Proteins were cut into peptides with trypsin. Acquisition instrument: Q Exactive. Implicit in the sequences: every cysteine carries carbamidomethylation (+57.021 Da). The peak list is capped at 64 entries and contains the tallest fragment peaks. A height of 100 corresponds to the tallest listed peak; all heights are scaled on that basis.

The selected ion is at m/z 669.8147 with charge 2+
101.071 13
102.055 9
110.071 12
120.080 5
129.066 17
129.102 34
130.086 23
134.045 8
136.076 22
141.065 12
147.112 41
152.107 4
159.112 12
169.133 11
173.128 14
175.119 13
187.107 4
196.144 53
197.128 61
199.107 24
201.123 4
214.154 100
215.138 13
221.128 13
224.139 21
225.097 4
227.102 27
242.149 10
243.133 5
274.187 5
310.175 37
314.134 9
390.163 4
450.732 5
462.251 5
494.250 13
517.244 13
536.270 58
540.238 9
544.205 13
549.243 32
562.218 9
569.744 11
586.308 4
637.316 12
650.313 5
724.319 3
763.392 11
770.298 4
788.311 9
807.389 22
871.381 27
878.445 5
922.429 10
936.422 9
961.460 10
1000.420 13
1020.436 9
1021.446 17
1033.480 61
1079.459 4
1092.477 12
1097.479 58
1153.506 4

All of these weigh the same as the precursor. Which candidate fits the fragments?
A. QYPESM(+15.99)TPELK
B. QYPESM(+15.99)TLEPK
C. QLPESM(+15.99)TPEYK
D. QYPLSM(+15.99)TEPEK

C
Matching the b and y ions to the spectrum gives 1 for A, 1 for B, 9 for C and 1 for D.

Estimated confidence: 0.99
Assignments:
101.071 a1
102.055 E immonium
129.102 y1-H2O
130.086 y1-NH3
136.076 Y immonium
147.112 y1
199.107 TP internal
214.154 a2
224.139 b2-H2O
227.102 PE internal
242.149 b2
310.175 y2
314.134 PES internal
390.163 PEY internal
517.244 y9-CH4SO++
536.270 y4
540.238 y9-H2O++
549.243 y9++
562.218 PESM(+15.99)T internal
637.316 y5
807.389 y7-CH4SO
871.381 y7
936.422 y8-CH4SO
1000.420 y8
1033.480 y9-CH4SO
1079.459 y9-H2O
1097.479 y9